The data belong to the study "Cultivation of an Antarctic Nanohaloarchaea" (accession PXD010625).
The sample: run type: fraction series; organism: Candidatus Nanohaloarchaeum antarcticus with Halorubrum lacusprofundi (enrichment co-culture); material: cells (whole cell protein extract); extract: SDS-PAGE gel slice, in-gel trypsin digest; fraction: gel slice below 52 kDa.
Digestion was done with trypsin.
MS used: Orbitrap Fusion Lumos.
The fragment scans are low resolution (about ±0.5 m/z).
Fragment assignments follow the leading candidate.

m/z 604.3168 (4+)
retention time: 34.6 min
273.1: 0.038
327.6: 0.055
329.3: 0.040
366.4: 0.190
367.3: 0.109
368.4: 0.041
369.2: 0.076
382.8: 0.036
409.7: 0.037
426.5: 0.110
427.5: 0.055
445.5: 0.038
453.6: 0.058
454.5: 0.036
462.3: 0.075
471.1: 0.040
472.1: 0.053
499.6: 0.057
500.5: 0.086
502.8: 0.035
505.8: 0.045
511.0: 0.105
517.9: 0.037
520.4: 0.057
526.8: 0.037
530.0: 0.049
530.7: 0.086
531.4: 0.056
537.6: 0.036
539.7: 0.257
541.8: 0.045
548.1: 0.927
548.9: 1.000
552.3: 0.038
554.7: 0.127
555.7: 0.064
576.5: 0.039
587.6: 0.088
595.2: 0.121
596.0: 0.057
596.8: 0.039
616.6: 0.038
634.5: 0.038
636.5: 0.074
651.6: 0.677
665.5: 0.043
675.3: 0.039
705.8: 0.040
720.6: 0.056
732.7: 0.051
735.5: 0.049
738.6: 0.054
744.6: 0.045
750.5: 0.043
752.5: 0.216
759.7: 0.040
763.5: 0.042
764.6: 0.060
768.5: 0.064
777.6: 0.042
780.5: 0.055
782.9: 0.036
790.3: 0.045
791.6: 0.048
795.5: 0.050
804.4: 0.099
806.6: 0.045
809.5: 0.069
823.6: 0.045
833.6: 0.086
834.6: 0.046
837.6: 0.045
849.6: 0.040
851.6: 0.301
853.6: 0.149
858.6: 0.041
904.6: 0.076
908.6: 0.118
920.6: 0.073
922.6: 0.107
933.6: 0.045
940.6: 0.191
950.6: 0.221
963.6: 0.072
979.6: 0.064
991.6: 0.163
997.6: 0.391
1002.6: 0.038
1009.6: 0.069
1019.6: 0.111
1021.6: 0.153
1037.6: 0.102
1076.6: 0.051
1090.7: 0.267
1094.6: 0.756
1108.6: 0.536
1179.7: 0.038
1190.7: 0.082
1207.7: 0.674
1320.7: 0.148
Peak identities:
- 651.6: y5
- 752.5: y6 +T
- 853.6: y7 +T
- 940.6: y8 +S
- 997.6: y9 +G
- 1094.6: y10 +P
- 548.1: y10^2+
- 665.5: b5
- 780.5: b6 +D
- 851.6: b7 +A
- 426.5: b7^2+
- 950.6: b8 +V
- 1037.6: b9 +S
- 1108.6: b10 +A
- 1320.7: b12 +VI
- 979.6: y9-H2O
- 1076.6: y10-H2O
- 1190.7: y11-NH3
- 833.6: b7-H2O
- 1019.6: b9-H2O
- 1090.7: b10-H2O
- 1207.7: y11 or b11
- 834.6: b7-H2O iso1
Sequences that fit:
#1 WLLDHDAVSAVIPGSTTPEHIR [99%]
Mods: none | Formula: C108H168N30O33 | Calculated monoisotopic mass: 2413.2390 Da | Backbone bonds with an ion: 12 of 21 | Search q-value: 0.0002 | Observed mass: 2413.238 Da